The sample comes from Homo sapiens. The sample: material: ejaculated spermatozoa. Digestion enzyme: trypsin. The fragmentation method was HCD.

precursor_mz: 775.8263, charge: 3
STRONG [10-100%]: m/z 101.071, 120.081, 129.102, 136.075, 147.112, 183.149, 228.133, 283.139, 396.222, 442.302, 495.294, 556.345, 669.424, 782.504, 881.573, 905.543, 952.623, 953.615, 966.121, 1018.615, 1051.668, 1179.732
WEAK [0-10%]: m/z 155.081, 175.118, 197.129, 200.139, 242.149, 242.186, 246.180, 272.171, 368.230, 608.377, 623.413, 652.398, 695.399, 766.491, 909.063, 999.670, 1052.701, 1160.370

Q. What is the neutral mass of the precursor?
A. 2324.457 Da. Working: subtract the proton mass 1.00728 from the m/z, then multiply by 3.

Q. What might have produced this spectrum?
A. LPGQIVSPLLKQVAVILNPVVK
Confidence in the match: 0.99

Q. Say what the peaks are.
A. 129.10: y1-H2O, 952.62: y9, 442.30: y4, 283.14: int(PGQ), 396.22: b4, 881.57: y8, 1051.67: y10, 147.11: y1, 101.07: imm. Q, 669.42: y6, 905.54: b9, 183.15: a2, 1179.73: y11, 782.50: y7, 1018.62: b10, 495.29: int(PGQIV), 556.35: y5, 228.13: int(QV), 200.14: int(QV-CO), 155.08: int(PG), 242.19: int(LK), 652.40: y6-NH3, 608.38: b6, 695.40: b7, 368.23: a4, 246.18: y2, 197.13: int(PV), 242.15: int(QI)

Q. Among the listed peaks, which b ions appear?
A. b4, b6, b7, b9 and b10.

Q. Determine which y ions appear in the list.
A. y1, y2, y4, y5, y6, y7, y8, y9, y10 and y11.

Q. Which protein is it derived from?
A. Tetratricopeptide repeat protein 21A (TTC21A, Q8NDW8), residues 475 to 496.